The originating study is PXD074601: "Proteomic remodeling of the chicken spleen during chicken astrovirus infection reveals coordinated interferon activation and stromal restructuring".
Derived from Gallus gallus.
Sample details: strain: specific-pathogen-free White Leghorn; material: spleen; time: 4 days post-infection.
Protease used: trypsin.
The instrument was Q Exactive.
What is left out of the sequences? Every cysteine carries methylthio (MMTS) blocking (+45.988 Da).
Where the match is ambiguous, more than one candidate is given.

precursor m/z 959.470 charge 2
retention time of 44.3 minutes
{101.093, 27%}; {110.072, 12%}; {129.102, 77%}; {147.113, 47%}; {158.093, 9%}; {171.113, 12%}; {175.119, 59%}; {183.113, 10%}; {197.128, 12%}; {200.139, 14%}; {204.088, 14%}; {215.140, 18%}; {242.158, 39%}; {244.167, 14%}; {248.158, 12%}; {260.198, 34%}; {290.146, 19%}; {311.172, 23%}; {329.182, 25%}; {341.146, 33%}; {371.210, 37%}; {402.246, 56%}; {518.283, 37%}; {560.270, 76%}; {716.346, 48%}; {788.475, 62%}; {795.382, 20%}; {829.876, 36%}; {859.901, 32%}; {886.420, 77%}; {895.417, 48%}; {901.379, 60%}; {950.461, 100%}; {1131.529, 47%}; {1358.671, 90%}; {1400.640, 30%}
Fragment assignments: y1-18 129.102, y1 147.113, b2-17 183.113, b2 200.139, y2 260.198, b3-18 311.172, b3 329.182, y4 518.283, b6 560.270, y14^2 795.382, b15^2 829.876, y15^2 859.901, b16^2 886.420, y16^2 895.417, b9 901.379, precursor-18^2 950.461, y11 1358.671, b13 1400.640
Leading candidate: KAESGSPEDEKEIEELK (confidence 99%)
Molecular formula: C80H132N20O34 | Theoretical neutral mass: 1916.9215 Da | Matched intensity: 61% | Cleavages seen: 8 of 16 | Measured neutral mass: 1916.925 Da